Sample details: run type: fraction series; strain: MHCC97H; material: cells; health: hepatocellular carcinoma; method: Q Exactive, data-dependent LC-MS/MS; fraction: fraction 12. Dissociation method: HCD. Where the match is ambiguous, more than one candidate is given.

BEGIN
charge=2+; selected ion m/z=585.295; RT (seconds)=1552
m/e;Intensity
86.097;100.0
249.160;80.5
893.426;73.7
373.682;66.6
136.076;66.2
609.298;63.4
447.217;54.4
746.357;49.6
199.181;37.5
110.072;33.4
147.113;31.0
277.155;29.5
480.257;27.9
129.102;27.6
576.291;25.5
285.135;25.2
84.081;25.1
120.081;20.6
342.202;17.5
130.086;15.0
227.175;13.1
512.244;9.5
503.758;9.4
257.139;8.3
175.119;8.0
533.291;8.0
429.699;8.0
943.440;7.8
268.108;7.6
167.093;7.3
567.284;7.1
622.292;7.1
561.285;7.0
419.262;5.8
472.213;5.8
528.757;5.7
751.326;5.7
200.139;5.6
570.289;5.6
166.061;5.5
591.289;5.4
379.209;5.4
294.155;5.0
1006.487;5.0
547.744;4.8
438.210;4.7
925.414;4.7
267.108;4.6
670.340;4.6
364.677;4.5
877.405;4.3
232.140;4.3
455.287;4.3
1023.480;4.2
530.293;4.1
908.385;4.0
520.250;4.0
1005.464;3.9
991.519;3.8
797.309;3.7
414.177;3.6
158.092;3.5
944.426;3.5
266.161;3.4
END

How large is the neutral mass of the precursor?
Result 1168.575 Da; calc: (m/z − 1.00728) × 2.

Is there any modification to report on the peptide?
None.

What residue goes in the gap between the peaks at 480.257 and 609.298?
Taking the difference yields 129.041, in agreement with glutamate (E), residue mass 129.043.

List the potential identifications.
YIFHETFGR (0.90)

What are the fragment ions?
86.097	immonium L/I
110.072	immonium H
120.081	immonium F
136.076	immonium Y
158.092	y1-NH3
175.119	y1
232.140	y2
249.160	a2
257.139	internal FH-CO
267.108	internal HE
277.155	b2
285.135	internal FH
364.677	y6-H2O^2
373.682	y6^2
379.209	y3
414.177	internal FHE
438.210	y7-H2O^2
447.217	y7^2
480.257	y4
503.758	y8^2
533.291	a4
561.285	b4
591.289	y5-H2O
609.298	y5
746.357	y6
893.426	y7

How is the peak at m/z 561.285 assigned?
The ion b4 accounts for m/z 561.285: the first 4 residues (YIFH), charge 1+.

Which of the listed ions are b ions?
b2 and b4.